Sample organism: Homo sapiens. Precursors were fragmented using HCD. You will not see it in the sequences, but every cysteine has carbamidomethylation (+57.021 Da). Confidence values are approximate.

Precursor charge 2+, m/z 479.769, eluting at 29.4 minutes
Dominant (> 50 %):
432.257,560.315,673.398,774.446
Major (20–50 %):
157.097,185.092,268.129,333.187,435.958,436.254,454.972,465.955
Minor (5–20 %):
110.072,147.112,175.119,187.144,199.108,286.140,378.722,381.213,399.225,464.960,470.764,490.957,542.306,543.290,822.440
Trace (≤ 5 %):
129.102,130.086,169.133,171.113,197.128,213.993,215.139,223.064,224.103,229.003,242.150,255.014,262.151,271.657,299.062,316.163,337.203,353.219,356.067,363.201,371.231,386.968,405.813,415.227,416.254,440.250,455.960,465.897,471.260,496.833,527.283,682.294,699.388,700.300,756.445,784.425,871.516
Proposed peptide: SPTLQVASR (high, 99%)
Chemical formula: C40H71N13O14 | Monoisotopic mass: 957.5243 Da | Backbone bonds with an ion: 8 of 8 | Protein: Bcl-2-like protein 15 (BCL2L15, Q5TBC7) | Protein's organism: Homo sapiens
Assigned peaks:
mz,ion
175.119,y1
262.151,y2
333.187,y3
432.257,y4
560.315,y5
673.398,y6
337.203,y6^2
774.446,y7
436.254,y8^2
185.092,b2
286.140,b3
399.225,b4
527.283,b5
784.425,b8
316.163,y3-NH3
415.227,y4-NH3
542.306,y5-H2O
543.290,y5-NH3
271.657,y5-H2O^2
378.722,y7-H2O^2
268.129,b3-H2O
381.213,b4-H2O
157.097,a2
371.231,a4
470.764,prec-H2O^2
471.260,prec-NH3^2
171.113,internal-VA
187.144,internal-TL-CO
197.128,internal-TL-H2O
199.108,internal-PT
215.139,internal-TL
242.150,internal-LQ
440.250,internal-PTLQ